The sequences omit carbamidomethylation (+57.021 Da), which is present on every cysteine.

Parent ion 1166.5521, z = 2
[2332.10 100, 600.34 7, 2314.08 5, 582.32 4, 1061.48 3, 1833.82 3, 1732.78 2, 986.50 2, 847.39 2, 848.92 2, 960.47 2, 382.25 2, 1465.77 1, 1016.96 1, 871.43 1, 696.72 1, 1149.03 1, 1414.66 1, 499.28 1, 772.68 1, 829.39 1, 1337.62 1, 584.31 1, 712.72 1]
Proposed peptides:
1. VLSQATPAM(+15.99)AGEAELATDQQER | 90%
Modified residues: oxidation on M9; Precursor mass error: -5.0 ppm; Source protein: Hsp70-binding protein 1 (Hspbp1, Q99P31); Protein positions: 97-118; Protein's organism: Mus musculus; Precursor neutral mass: 2331.090 Da
Identified fragments: y7 (847.39), y8 (960.47), y16 (1732.78), y17 (1833.82), y19^2 (1016.96), b5 (499.28), b6 (600.34), b10 (986.50), y7-18 (829.39), b6-18 (582.32), p (2332.10)

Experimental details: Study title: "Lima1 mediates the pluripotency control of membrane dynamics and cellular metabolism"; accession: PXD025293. Organism(s): Mus musculus. Experimental condition: treatment: proximity-dependent biotinylation of Lima1 interactors; extract: anti-biotin antibody enrichment of biotinylated peptides. Enzyme used for proteolysis: trypsin. Instrument | timsTOF Pro. Where isotope peaks gave a fragment's charge, it was converted to its singly charged m/z.